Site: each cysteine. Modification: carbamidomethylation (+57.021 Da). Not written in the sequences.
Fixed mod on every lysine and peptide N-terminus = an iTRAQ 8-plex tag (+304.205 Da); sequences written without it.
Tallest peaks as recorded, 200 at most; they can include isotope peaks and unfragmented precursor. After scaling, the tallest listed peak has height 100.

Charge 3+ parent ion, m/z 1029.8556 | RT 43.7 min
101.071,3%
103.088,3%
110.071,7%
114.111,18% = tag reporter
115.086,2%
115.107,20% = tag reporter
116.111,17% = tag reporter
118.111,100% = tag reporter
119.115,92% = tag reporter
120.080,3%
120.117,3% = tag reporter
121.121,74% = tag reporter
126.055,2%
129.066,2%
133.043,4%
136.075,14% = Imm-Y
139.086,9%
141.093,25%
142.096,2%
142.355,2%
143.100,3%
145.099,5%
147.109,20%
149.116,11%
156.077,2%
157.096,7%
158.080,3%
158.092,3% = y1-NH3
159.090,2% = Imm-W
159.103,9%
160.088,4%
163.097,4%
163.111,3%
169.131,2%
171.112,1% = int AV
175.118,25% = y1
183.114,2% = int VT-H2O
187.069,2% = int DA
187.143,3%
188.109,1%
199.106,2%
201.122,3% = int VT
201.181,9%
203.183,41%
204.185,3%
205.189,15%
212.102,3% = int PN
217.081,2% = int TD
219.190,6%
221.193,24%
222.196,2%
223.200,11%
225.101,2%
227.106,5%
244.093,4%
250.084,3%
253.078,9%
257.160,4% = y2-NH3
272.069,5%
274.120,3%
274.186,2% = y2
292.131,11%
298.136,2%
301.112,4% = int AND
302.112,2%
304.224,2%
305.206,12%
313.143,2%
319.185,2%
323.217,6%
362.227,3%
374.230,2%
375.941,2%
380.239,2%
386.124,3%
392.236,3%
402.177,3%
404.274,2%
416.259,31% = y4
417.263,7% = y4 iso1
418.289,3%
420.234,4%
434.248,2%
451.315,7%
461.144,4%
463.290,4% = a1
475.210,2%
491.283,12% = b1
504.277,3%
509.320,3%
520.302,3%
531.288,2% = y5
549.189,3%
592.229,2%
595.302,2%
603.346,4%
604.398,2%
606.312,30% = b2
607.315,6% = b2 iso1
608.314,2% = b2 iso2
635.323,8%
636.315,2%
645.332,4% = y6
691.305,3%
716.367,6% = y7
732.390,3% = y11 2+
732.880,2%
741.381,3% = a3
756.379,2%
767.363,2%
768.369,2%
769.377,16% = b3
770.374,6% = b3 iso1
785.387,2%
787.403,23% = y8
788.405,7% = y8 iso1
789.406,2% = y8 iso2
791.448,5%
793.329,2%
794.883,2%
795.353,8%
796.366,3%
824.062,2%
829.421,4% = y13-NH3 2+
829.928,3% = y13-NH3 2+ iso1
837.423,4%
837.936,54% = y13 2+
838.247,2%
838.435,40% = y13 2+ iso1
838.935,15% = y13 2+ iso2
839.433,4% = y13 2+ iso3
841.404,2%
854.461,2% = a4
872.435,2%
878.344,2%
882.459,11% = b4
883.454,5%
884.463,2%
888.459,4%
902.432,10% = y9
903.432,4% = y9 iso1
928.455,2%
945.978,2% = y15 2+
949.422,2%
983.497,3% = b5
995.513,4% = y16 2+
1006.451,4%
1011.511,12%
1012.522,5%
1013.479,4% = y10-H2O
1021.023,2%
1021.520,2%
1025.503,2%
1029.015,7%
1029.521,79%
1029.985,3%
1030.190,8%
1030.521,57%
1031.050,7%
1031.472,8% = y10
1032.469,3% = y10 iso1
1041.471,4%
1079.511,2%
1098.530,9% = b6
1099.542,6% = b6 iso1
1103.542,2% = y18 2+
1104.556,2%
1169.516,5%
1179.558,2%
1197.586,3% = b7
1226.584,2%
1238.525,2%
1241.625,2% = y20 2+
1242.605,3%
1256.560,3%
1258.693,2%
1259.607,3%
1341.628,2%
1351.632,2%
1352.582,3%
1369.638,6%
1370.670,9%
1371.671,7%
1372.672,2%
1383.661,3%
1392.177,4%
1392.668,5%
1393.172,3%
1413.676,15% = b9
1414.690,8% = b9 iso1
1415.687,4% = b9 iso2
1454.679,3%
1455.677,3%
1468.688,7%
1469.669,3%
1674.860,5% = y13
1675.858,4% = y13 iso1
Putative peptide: WDYITDVTDPNKEDAANDAAVR
Confidence: high, 99%
Mods: only the fixed ones; Molecular formula: C120[13C]14H207N35[15N]2O46; Error: +1.4 ppm; Matched intensity: 51%; Bonds covered: 18 of 21; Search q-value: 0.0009; Source protein: Angiotensin-converting enzyme (C7M84_002895, A0A3R7PPB7); Location: 20-41; Taxon: Penaeus vannamei; Measured neutral mass: 3086.545 Da; Order not fixed by the main ion series: T8-D9, P10-N11

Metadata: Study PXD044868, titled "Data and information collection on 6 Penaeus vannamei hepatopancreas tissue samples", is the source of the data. Sample: Penaeus vannamei. The sample: material: hepatopancreas; treatment: white spot syndrome virus infection; time: 12 h post infection. Protein digestion was performed with trypsin. Spectra were acquired on Q Exactive HF.